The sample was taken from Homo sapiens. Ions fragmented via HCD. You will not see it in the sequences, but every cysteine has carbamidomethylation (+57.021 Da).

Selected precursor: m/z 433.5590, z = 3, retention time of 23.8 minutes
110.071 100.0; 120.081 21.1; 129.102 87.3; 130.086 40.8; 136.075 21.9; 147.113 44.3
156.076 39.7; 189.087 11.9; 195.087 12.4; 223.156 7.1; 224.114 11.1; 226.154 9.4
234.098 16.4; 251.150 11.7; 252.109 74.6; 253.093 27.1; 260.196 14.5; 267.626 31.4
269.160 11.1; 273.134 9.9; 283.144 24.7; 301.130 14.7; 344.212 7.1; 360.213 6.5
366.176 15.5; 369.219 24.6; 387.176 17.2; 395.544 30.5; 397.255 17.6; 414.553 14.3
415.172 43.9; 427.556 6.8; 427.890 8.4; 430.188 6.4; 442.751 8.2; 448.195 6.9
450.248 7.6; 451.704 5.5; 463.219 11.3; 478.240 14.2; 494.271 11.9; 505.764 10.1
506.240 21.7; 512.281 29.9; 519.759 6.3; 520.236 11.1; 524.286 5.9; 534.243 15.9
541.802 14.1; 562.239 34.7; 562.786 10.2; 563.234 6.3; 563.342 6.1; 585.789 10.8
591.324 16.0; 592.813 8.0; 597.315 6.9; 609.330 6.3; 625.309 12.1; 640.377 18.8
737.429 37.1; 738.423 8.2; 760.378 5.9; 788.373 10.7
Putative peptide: GGHYFPKDHLK
How sure: very high
Mods: none
Theoretical neutral mass: 1297.6568 Da
Matched intensity: 76%
Bond coverage: 10 of 10
Species: Homo sapiens
Neutral mass: 1297.655 Da
Order taken from the database: none
Identified fragments: 110.07: H immonium, 120.08: F immonium, 129.10: y1-H2O+, 130.09: y1-NH3+, 136.08: Y immonium, 147.11: y1+, 195.09: int(GH), 223.16: int(HL-CO), 224.11: a3+, 226.15: int(PK), 234.10: b3-H2O+, 251.15: int(HL), 252.11: b3+, 253.09: int(DH), 260.20: y2+, 273.13: int(HY-CO), 301.13: int(HY), 360.21: y6-H2O++, 366.18: int(DHL), 369.22: y6++, 387.18: a4+, 395.54: y9+++, 397.26: y3+, 414.55: y10+++, 415.17: b4+, 427.56: prec-H2O+++, 427.89: prec-H2O+++ M+1, 442.75: y7++, 448.20: int(HYF), 478.24: int(PKDH), 494.27: y4-H2O+, 512.28: y4+, 520.24: b9++, 524.29: y8++, 534.24: a5+, 562.24: b5+, 591.32: int(PKDHL), 592.81: y9++, 640.38: y5+, 737.43: y6+